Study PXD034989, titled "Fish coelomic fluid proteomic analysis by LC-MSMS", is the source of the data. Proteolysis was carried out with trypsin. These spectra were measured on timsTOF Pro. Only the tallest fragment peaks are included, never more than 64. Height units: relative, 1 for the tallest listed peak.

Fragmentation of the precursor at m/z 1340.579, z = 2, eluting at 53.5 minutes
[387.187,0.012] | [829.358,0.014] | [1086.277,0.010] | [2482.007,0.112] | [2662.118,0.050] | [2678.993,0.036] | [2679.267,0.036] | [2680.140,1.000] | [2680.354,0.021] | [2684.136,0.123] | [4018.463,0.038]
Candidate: VVPSEDSDSEC[Carbamidomethyl]WIQQC[Carbamidomethyl]QVQEEK
Confidence: 60%
Matched peaks:
| m/z | ion |
|---|---|
| 387.187 | y3-18 |
| 829.358 | b8 |
| 2482.007 | y20 |
| 2680.140 | precursor |